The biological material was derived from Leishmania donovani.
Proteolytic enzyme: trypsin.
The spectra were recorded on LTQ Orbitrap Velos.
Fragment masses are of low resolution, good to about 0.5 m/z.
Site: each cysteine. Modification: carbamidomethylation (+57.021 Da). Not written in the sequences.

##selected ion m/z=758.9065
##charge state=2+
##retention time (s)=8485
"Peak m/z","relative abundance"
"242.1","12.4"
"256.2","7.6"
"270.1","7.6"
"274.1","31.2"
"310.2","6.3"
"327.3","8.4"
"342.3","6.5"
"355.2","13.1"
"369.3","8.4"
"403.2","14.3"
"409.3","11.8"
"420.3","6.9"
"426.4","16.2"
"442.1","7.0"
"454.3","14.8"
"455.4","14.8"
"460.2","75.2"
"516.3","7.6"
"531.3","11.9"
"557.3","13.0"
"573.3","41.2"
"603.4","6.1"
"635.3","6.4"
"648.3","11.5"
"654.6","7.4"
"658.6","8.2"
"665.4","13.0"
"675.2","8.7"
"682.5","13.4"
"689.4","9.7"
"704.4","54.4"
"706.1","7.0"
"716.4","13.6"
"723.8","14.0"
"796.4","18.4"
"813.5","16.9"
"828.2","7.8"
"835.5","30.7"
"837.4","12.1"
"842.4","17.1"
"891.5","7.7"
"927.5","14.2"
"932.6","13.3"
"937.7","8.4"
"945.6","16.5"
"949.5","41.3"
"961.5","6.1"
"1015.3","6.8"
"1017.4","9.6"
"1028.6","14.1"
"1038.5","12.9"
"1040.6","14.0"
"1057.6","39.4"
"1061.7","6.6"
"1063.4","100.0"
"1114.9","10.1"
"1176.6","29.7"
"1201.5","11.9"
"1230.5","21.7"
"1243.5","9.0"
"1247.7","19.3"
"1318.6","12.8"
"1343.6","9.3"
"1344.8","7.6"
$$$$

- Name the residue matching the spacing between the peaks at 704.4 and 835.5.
  Difference 131.1, in line with methionine (M) (residue mass 131.0).

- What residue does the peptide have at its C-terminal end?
  That is arginine (R).

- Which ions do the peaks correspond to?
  {"274.1": "y2", "403.2": "y3", "460.2": "y4", "573.3": "y5", "704.4": "y6", "835.5": "y7", "949.5": "y8", "1063.4": "y9", "1176.6": "y10", "1247.7": "y11", "1318.6": "y12", "270.1": "b3", "454.3": "b5", "682.5": "b7", "813.5": "b8", "1057.6": "b10", "1243.5": "b12", "256.2": "y2-H2O", "442.1": "y4-H2O", "665.4": "b7-NH3", "796.4": "b8-NH3", "927.5": "b9-NH3", "1040.6": "b10-NH3", "242.1": "a3", "426.4": "a5"}

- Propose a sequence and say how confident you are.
  VVAALNNMMIGEVR
How sure: almost certain
Other possibilities: none in contention

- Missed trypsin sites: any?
  None present.